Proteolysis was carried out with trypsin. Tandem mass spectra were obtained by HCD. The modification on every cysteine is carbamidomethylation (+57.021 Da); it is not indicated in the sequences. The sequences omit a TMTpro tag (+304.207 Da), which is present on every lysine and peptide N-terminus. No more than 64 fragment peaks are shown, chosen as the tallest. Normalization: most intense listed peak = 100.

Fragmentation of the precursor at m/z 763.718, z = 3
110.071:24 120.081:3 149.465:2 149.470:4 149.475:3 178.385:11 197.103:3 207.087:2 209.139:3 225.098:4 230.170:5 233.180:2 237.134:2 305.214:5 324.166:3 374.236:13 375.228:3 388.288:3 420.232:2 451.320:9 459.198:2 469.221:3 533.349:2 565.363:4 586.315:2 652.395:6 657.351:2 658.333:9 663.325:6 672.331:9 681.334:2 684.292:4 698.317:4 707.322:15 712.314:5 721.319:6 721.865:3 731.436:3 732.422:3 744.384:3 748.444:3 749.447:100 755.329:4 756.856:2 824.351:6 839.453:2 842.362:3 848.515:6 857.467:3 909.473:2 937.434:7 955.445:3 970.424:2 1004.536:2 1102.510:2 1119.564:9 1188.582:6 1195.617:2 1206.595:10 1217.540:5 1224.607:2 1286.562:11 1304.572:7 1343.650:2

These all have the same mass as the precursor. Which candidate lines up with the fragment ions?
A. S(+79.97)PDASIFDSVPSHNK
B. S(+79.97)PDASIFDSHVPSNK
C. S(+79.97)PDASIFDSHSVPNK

The answer is S(+79.97)PDASIFDSHVPSNK, option B.

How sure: 99%
Assignments:
H immonium	110.07
F immonium	120.08
internal SH-CO	197.10
internal SH-H2O	207.09
internal HV-CO	209.14
internal SH	225.10
internal HV	237.13
tag ion	305.21
internal SHV	324.17
y4++	375.23
y1	451.32
y2	565.36
b3-H3PO4	586.32
y3	652.40
b4-H3PO4	657.35
b10-H3PO4++	672.33
b3	684.29
b10-H2O++	712.31
b10++	721.32
b11-H3PO4++	721.87
y4-H2O	731.44
y4-NH3	732.42
b5-H3PO4	744.38
y4	749.45
b4	755.33
b5-H2O	824.35
b5	842.36
y5	848.52
b6-H3PO4	857.47
y14++	909.47
b6-H2O	937.43
b6	955.45
b7-H3PO4	1004.54
b7	1102.51
b8-H3PO4	1119.56
b9-H3PO4	1206.60
b8	1217.54
b9-H2O	1286.56
b9	1304.57
b10-H3PO4	1343.65